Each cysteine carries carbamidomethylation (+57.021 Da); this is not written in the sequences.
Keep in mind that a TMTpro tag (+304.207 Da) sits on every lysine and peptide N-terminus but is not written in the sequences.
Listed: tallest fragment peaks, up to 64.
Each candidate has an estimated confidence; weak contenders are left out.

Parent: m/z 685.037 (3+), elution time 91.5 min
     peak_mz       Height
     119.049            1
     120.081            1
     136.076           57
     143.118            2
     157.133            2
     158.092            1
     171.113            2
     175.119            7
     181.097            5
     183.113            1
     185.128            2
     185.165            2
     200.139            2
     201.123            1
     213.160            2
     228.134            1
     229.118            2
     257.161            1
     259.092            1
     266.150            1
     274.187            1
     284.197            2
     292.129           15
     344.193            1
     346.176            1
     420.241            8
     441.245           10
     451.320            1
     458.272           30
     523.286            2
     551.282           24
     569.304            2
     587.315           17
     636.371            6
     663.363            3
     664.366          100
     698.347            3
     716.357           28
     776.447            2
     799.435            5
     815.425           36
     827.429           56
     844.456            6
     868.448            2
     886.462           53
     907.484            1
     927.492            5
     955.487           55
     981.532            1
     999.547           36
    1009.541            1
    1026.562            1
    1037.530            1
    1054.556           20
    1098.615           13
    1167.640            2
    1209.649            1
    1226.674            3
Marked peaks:
- 136.076: Imm-Y
- 143.118: int. AV-CO
- 157.133: int. LA-CO
- 158.092: y1-NH3
- 171.113: int. AV
- 175.119: y1
- 185.128: int. LA
- 185.165: int. VL-CO
- 200.139: int. QV-CO
- 201.123: int. VE-CO
- 213.160: int. VL
- 228.134: int. QV
- 229.118: int. VE
- 257.161: y2-NH3
- 259.092: int. EE
- 274.187: y2
- 284.197: int. VLA
- 292.129: int. YQ
- 344.193: y3-NH3
- 420.241: b1
- 441.245: y4-NH3
- 458.272: y4
- 523.286: a2
- 551.282: b2
- 569.304: y5-H2O
- 587.315: y5
- 636.371: a3
- 664.366: b3
- 698.347: y6-H2O
- 716.357: y6
- 799.435: a4
- 815.425: y7
- 827.429: b4
- 868.448: y8-H2O
- 886.462: y8
- 927.492: a5
- 955.487: b5
- 981.532: y9-H2O
- 999.547: y9
- 1026.562: a6
- 1037.530: b6-NH3
- 1054.556: b6
- 1098.615: y10
- 1167.640: b7
- 1209.649: y11-NH3
- 1226.674: y11
Best hit: DMLYQVLAVEEPSVR, 0.99
Modified residues: only the fixed ones
Calculated monoisotopic mass: 2052.0886 Da
Share of listed intensity explained: 96%
Bond coverage: 13 of 14
Residues whose order the peaks leave open: P12-S13

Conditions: Biological source: Rattus norvegicus. Conditions of this sample: material: hippocampus; time: aged (70 weeks old at start); tmt mix: ethanol gavage and water gavage rats; fraction: 3. Enzyme used for proteolysis: trypsin. Data were collected on Q Exactive HF.